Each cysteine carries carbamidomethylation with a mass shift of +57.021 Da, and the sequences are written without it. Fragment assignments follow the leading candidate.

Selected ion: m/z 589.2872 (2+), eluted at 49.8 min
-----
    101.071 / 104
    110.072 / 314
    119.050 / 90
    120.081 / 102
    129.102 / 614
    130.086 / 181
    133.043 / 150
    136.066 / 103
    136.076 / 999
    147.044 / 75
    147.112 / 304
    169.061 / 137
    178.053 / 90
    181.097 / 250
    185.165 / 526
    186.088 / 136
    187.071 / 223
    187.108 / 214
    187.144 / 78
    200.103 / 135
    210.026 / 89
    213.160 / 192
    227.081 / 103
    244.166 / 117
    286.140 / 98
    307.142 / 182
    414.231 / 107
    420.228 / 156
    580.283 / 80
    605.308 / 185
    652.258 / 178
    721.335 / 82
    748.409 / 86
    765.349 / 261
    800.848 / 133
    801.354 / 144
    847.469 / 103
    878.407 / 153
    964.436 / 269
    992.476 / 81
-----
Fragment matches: [(136.076, "Y immonium"), (129.102, "y1-H2O"), (110.072, "H immonium"), (147.112, "y1"), (187.071, "b2"), (605.308, "y5"), (130.086, "y1-NH3"), (878.407, "y7"), (133.043, "C(cam) immonium"), (169.061, "b2-H2O"), (580.283, "parent-H2O 2+")]
Likeliest peptide: EGICIAHSYK
ID confidence: 0.90
Mods: only the fixed ones; Molecular formula: C51H80N14O16S; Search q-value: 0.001; Protein match: Metabotropic glutamate receptor 5 (GRM5, P41594); Protein's organism: Homo sapiens; Precursor neutral mass: 1176.560 Da; Residues the ladder does not order: E1-G2, C4-I5, A6-Y9

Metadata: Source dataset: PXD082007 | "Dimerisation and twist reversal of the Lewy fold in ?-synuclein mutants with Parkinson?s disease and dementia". Sample species: Homo sapiens. The sample: material: brain; extract: sarkosyl-insoluble fraction; method: label-free LC-MS/MS, Q Exactive Plus. enzyme=trypsin. Tandem mass spectra were obtained by HCD.